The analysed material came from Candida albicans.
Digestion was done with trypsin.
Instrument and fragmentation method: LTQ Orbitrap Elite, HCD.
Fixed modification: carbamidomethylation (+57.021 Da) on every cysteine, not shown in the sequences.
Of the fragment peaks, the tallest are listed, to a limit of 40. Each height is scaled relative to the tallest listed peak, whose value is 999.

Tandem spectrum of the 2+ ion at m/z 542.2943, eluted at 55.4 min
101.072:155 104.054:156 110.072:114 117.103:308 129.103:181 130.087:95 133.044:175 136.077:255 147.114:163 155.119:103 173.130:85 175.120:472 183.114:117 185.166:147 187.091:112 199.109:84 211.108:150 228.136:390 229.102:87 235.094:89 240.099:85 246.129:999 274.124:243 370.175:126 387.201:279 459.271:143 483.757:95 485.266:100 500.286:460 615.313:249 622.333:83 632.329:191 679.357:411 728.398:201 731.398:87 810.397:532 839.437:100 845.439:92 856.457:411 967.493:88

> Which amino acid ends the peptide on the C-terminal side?
Arginine, R.

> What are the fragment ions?
* 175.12 = y_1 +R
* 387.20 = y_3 +PD
* 500.29 = y_4 +L
* 615.31 = y_5 +D
* 728.40 = y_6 +L
* 856.46 = y_7 +Q
* 228.14 = b_2 +VQ
* 370.18 = y_3-NH3
* 839.44 = y_7-NH3
* 967.49 = y_8-NH3
* 483.76 = y_8-H2O^2
* 211.11 = b_2-NH3
* 101.07 = imm. Q

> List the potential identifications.
VQQLDLPDR, 99%

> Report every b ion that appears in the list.
b2.

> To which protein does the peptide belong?
Uncharacterized protein (CAALFM_C105660CA, A0A1D8PDK7), residues 137 to 145.

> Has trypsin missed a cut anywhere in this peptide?
None.